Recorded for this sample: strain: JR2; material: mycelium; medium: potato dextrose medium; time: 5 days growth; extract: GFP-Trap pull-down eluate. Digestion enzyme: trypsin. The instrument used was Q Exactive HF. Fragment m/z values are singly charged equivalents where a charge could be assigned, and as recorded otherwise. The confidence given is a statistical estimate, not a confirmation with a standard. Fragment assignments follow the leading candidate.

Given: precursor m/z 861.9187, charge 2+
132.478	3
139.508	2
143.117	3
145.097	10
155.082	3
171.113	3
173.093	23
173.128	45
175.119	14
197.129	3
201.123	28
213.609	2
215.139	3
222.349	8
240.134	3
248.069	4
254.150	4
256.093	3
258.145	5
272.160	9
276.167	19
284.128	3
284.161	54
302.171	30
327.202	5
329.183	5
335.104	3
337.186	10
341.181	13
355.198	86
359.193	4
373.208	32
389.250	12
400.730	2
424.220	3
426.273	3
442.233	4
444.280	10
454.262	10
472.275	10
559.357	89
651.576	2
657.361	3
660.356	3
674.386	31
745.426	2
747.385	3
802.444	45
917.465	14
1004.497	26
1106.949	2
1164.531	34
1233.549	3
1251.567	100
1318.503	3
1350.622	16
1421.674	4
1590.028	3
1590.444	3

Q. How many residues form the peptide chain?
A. Number of residues: 17.

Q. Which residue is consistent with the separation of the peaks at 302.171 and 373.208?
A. Gap of 71.037 observed, consistent with residue mass 71.037 for alanine (A).

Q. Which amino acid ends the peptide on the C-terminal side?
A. The residue is arginine (R).

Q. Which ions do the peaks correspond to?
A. 1251.567 -> y12, 559.357 -> y5, 355.198 -> b4-H2O, 284.161 -> b3-H2O, 802.444 -> y8, 173.128 -> a2, 1164.531 -> y11, 373.208 -> b4, 674.386 -> y6, 302.171 -> b3, 201.123 -> b2, 1004.497 -> y10, 173.093 -> int TA, 276.167 -> y2, 1350.622 -> y13, 175.119 -> y1, 917.465 -> y9, 389.250 -> y3, 472.275 -> b5, 444.280 -> a5, 145.097 -> int TA-CO, 454.262 -> b5-H2O, 272.160 -> int TAV, 258.145 -> int AVS, 254.150 -> int TAV-H2O, 1421.674 -> y14, 359.193 -> int TAVS, 248.069 -> int SC(+57.02), 240.134 -> int AVS-H2O, 155.082 -> int TA-H2O, 215.139 -> int LT, 657.361 -> y6-NH3, 143.117 -> int AV-CO, 197.129 -> int LT-H2O, 335.104 -> int SC(+57.02)S, 1233.549 -> y12-H2O, 171.113 -> int AV, 745.426 -> y7

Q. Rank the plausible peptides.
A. SLTAVSC(+57.02)SDGAN(+0.98)GLITR
Certainty: 0.99

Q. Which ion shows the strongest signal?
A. m/z 1251.567 is y12: the last 12 residues (SCSDGANGLITR), charge 1+.

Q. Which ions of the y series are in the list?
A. y1, y2, y3, y5, y6, y7, y8, y9, y10, y11, y12, y13 and y14.